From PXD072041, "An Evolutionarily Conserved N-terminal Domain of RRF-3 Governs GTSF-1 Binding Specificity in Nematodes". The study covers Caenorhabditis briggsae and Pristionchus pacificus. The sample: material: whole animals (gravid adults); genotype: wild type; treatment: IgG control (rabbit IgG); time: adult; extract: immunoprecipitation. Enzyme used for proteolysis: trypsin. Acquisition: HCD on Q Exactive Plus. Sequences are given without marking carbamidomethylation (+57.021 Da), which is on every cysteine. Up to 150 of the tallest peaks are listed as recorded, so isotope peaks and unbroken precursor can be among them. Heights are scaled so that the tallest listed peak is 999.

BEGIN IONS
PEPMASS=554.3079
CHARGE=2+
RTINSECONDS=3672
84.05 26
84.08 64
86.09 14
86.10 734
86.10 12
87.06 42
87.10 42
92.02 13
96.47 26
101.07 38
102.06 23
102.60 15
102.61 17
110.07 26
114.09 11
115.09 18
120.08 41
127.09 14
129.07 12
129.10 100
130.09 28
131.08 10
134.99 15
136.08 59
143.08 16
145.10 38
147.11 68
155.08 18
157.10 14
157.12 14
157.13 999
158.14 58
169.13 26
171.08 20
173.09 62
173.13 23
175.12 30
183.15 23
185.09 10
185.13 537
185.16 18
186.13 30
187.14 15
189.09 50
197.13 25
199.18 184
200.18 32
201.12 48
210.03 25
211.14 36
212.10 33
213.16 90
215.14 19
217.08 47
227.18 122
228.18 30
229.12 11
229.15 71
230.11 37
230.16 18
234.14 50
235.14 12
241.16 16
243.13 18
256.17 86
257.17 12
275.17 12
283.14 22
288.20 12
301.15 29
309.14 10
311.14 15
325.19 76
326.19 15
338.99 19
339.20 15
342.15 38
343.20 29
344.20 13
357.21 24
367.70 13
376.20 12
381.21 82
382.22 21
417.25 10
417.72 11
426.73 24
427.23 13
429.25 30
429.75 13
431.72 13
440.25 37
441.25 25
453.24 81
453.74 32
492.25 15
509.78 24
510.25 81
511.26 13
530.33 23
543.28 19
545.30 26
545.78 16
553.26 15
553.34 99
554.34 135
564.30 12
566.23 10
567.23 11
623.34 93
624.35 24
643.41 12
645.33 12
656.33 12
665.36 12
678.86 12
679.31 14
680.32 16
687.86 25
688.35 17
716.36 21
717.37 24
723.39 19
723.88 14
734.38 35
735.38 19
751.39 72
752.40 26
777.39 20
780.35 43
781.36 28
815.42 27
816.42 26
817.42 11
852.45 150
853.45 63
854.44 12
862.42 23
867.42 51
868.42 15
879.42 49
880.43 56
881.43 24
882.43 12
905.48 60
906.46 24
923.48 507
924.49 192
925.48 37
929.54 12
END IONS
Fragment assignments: {"147.11": "y1", "234.14": "y2", "381.21": "y3", "510.25": "y4", "623.34": "y5", "751.39": "y6", "376.20": "y6++", "852.45": "y7", "426.73": "y7++", "923.48": "y8", "185.13": "b2", "256.17": "b3", "357.21": "b4", "129.10": "y1-H2O", "130.09": "y1-NH3", "492.25": "y4-H2O", "734.38": "y6-NH3", "417.72": "y7-H2O++", "905.48": "y8-H2O", "906.46": "y8-NH3", "453.24": "y8-H2O++", "509.78": "y9-H2O++", "339.20": "b4-H2O", "157.13": "a2", "545.30": "p-H2O++", "145.10": "internal AT-CO", "155.08": "internal AT-H2O", "173.09": "internal AT", "212.10": "internal TQ-H2O", "215.14": "internal IE-CO", "230.11": "internal TQ", "243.13": "internal IE", "283.14": "internal ATQ-H2O", "301.15": "internal ATQ", "325.19": "internal TQI-H2O", "343.20": "internal TQI", "84.05": "E-H2O immonium", "84.08": "K-NH3 immonium", "86.10": "L/I immonium", "101.07": "Q immonium", "102.06": "E immonium", "120.08": "F immonium", "87.10": "L/I immonium isotope", "158.14": "a2 isotope", "186.13": "b2 isotope", "326.19": "internal TQI-H2O isotope", "344.20": "internal TQI isotope", "427.23": "y7++ isotope", "453.74": "y8-H2O++ isotope", "511.26": "y4 isotope", "624.35": "y5 isotope", "735.38": "y6-NH3 isotope", "752.40": "y6 isotope", "853.45": "y7 isotope", "924.49": "y8 isotope"}
Ranked matches:
1) AIATQIEFSK (near certain, 99%)
Mods: none
Elemental formula: C50H82N12O16
Calculated monoisotopic mass: 1106.5972 Da
Matched intensity: 66%
Backbone bonds with an ion: 8 of 9
Protein match: Myo-2 (WBGene00116910, A0A2A6D0B2)
Location: 1941-1950
Precursor neutral mass: 1106.601 Da